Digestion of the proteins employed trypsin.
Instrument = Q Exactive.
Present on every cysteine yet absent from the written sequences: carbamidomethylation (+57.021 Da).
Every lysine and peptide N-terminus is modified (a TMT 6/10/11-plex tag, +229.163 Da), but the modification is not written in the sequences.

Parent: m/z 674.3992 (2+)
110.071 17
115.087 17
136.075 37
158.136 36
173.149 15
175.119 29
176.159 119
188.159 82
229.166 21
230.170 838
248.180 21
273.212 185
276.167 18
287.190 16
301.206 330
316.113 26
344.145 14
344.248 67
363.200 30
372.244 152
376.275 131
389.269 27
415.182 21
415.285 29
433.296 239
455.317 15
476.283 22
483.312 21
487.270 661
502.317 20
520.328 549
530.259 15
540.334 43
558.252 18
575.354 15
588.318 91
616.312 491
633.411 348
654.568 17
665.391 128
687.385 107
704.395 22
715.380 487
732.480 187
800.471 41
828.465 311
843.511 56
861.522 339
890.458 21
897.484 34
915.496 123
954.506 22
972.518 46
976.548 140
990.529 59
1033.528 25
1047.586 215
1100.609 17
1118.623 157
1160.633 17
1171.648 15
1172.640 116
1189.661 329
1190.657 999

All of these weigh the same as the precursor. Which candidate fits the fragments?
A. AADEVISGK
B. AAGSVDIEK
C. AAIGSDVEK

Candidate A. Matched b and y ions per candidate: 16 for A, 6 for B and 6 for C.

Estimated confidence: 0.99
Explained peaks:
y1	376.275
y2	433.296
y3	520.328
y4	633.411
y5	732.480
y6	861.522
y7	976.548
y8	1047.586
b1	301.206
b2	372.244
b3	487.270
b4	616.312
b5	715.380
b6	828.465
b7	915.496
b8	972.518
y2-H2O	415.285
y3-H2O	502.317
y6-H2O	843.511
b7-H2O	897.484
b8-H2O	954.506
a1	273.212
a2	344.248
a4	588.318
a5	687.385
a6	800.471
parent-H2O 2+	665.391
internal ADE	316.113
internal DEV	344.145
internal ADEV	415.182
intact tag	230.170